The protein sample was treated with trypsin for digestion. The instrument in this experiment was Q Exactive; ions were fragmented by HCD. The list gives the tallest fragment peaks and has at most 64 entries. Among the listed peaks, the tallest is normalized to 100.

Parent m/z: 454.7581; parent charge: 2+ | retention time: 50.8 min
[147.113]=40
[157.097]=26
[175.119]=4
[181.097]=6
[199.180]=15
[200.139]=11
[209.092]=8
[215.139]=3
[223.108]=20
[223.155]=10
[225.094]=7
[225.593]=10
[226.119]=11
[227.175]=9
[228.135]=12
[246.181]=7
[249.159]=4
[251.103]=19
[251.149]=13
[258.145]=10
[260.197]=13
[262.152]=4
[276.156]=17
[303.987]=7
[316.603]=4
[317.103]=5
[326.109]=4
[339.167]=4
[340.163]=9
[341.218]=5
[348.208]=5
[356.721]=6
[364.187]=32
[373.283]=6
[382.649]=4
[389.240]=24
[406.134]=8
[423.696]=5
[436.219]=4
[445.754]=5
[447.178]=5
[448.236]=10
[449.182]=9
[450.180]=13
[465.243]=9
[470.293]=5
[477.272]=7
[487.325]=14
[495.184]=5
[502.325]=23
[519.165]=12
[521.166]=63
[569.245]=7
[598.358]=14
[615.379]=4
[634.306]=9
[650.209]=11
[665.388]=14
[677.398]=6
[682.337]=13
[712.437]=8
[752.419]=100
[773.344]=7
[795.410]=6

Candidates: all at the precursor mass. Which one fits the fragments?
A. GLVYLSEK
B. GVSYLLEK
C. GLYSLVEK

Answer: B
The number of matched b and y ions is 2 for A, 7 for B and 2 for C.

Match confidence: very high
Fragment annotation:
y1 147.113
y2 276.156
y3 389.240
y4 502.325
y5 665.388
y6 752.419
b2 157.097
y2-H2O 258.145
b3-H2O 226.119
p-H2O++ 445.754
int(SYL) 364.187
int(SYLL) 477.272